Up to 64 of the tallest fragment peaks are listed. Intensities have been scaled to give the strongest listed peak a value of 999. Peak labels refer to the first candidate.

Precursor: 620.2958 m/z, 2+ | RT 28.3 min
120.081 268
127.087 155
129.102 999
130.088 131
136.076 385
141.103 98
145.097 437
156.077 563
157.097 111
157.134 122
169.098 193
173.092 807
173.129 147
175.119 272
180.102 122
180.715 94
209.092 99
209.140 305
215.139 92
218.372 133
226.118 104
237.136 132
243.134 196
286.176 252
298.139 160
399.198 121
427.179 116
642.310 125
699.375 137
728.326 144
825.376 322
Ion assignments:
* 156.077 = y1
* 399.198 = y4
* 728.326 = y7
* 825.376 = y8
* 173.092 = b2
* 286.176 = b3
* 237.136 = y2-H2O
* 145.097 = a2
* 298.139 = internal EPA
Suggested sequence: TALEPAEESGVH
Certainty: almost certain, 99%
Mods: none
Formula: C52H82N14O21
Theoretical neutral mass: 1238.5779 Da
Precursor mass error: -0.7 ppm
Explained intensity: 40%
Precursor neutral mass: 1238.577 Da
Peptide ends: one end was not made by the enzyme
Stretches of unproven order: T1-A2, A6-E8, S9-V11

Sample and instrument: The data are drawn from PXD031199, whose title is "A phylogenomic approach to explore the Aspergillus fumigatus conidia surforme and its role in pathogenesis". Sample conditions: material: conidial surface peptides (trypsin shaving); medium: potato dextrose agar. enzyme=trypsin. Acquired on Q Exactive HF.